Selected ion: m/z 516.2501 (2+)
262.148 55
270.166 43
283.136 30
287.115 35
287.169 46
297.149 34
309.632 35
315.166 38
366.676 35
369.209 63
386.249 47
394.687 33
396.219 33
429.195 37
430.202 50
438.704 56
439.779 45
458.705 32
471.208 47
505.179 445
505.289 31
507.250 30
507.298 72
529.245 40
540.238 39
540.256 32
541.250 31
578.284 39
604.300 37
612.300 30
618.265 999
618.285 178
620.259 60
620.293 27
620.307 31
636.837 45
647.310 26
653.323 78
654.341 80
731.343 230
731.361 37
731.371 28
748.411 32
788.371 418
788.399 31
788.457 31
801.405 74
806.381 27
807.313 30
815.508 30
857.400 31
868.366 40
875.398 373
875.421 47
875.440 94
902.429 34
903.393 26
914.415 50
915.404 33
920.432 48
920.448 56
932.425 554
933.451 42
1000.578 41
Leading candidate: VGSGLLY[Phospho]SR (prob. 99%)
Molecular formula: C42H71N12O16P; Precursor mass error: +0.8 ppm; Matched intensity: 61%; Cleavages seen: 7 of 8; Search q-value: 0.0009
Fragment annotation:
262.148 55 y(2)
270.166 43 ?
283.136 30 b(4)-H2O
287.115 35 ?
287.169 46 ?
297.149 34 ?
309.632 35 y(4)++
315.166 38 internal-GSGL
366.676 35 ?
369.209 63 ?
386.249 47 ?
394.687 33 y(6)++
396.219 33 b(5)-H2O
429.195 37 y(7)-H2O++
430.202 50 ?
438.704 56 ?
439.779 45 ?
458.705 32 ?
471.208 47 ?
505.179 445 y(3)
505.289 31 ?
507.250 30 precursor-H2O++
507.298 72 ?
529.245 40 ?
540.238 39 ?
540.256 32 ?
541.250 31 ?
578.284 39 ?
604.300 37 ?
612.300 30 ?
618.265 999 y(4)
618.285 178 ?
620.259 60 ?
620.293 27 ?
620.307 31 ?
636.837 45 ?
647.310 26 ?
653.323 78 ?
654.341 80 ?
731.343 230 y(5)
731.361 37 ?
731.371 28 ?
748.411 32 ?
788.371 418 y(6)
788.399 31 ?
788.457 31 ?
801.405 74 ?
806.381 27 ?
807.313 30 ?
815.508 30 ?
857.400 31 y(7)-H2O
868.366 40 ?
875.398 373 y(7)
875.421 47 ?
875.440 94 ?
902.429 34 ?
903.393 26 ?
914.415 50 y(8)-H2O
915.404 33 y(8)-NH3
920.432 48 ?
920.448 56 ?
932.425 554 y(8)
933.451 42 ?
1000.578 41 ?

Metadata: Sample: Homo sapiens. Conditions of this sample: strain: HEK293T; material: cell lysate; extract: TiO2 phosphopeptide enrichment. enzyme=trypsin.